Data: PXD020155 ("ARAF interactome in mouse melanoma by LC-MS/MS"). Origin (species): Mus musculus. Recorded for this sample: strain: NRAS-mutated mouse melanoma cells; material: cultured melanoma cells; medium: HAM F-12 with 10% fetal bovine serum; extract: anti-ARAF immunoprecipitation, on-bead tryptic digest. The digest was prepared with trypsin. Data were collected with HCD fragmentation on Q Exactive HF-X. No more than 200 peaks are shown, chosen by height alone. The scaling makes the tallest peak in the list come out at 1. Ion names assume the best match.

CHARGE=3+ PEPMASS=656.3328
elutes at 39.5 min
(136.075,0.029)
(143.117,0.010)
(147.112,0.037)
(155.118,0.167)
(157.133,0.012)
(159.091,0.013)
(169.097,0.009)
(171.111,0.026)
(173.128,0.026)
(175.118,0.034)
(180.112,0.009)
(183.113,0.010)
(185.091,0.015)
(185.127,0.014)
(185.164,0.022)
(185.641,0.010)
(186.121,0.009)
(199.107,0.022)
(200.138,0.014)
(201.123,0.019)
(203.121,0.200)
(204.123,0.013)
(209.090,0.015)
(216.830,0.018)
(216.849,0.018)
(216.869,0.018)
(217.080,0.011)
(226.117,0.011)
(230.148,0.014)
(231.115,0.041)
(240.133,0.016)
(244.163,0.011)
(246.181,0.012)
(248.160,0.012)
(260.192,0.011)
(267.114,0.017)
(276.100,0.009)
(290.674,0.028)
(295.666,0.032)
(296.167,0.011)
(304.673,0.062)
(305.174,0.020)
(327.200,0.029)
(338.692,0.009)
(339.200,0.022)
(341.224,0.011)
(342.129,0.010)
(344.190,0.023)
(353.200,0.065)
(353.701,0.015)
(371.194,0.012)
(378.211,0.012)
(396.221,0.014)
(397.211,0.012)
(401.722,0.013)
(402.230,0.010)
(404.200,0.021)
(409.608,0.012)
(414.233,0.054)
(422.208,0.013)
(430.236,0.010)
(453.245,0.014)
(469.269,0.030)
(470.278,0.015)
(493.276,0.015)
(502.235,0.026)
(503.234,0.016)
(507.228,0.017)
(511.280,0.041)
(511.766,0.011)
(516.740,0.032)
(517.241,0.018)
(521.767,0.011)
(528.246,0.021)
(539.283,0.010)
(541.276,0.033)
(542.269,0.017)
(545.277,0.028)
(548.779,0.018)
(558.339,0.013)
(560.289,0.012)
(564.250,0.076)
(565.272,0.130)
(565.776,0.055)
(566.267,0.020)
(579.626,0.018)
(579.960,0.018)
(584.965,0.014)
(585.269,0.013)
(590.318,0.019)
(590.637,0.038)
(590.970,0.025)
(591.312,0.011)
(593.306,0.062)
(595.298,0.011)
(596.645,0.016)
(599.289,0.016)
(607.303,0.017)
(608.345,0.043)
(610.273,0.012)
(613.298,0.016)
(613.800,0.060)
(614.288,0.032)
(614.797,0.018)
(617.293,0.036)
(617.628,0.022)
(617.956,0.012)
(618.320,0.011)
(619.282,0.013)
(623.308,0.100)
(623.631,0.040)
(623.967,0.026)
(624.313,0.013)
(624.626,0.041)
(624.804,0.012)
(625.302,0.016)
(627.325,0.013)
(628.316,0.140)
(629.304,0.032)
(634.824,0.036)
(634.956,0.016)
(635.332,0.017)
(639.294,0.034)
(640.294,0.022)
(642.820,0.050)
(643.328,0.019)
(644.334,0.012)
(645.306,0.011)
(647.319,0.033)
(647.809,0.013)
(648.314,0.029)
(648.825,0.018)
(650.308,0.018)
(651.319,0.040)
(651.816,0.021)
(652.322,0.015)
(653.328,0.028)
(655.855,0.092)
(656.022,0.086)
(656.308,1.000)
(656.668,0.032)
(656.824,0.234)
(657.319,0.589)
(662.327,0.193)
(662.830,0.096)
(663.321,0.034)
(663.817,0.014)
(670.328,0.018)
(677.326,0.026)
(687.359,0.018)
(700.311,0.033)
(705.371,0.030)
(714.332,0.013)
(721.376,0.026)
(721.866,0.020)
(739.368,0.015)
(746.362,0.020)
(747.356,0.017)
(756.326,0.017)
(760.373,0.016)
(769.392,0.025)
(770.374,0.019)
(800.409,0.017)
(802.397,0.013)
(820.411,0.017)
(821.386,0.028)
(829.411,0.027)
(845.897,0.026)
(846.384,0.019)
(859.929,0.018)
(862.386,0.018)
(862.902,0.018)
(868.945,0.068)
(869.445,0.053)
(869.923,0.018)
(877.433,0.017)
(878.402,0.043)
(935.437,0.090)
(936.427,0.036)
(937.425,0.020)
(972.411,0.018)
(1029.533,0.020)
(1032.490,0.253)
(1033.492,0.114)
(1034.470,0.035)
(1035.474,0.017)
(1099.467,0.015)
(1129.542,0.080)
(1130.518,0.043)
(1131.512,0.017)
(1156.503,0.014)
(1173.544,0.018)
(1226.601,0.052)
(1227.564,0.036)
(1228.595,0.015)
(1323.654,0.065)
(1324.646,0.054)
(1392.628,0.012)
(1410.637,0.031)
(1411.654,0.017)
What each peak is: 175.118 y1, 507.228 y4, 564.250 y5, 677.326 y6, 821.386 y8, 878.402 y9, 935.437 y10, 1032.490 y11, 516.740 y11^2+, 1129.542 y12, 565.272 y12^2+, 1226.601 y13, 613.800 y13^2+, 1323.654 y14, 662.327 y14^2+, 820.411 y17^2+, 868.945 y18^2+, 579.626 y18^3+, 623.308 y19^3+, 231.115 b2, 371.194 b7^2+, 746.362 y7-H2O, 747.356 y7-NH3, 653.328 y14-H2O^2+, 859.929 y18-H2O^2+, 627.325 b6-NH3, 593.306 b13-H2O^2+, 721.866 b16-H2O^2+, 203.121 a2, 143.117 internal-LG-CO, 171.111 internal-LG, 173.128 internal-SL-CO, 183.113 internal-SL-H2O, 185.091 internal-SP, 199.107 internal-PT, 201.123 internal-SL, 230.148 internal-TK, 327.200 internal-PTK, 414.233 internal-PTKS, 204.123 a2 iso1, 517.241 y11^2+ iso1, 565.776 y12^2+ iso1, 579.960 y18^3+ iso1, 662.830 y14^2+ iso1, 869.445 y18^2+ iso1, 1033.492 y11 iso1, 1324.646 y14 iso1
Best hit: VMPTKSPPPPGGGSLGMNSR (prob. 0.99)
Modified residues: none; Elemental formula: C83H139N25O26S2; Monoisotopic mass: 1965.9765 Da; Error: +0.1 ppm; Share of listed intensity explained: 32%; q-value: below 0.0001; Organism: Mus musculus; Order not shown by the fragments: T4-S6, G13-S14, M17-S19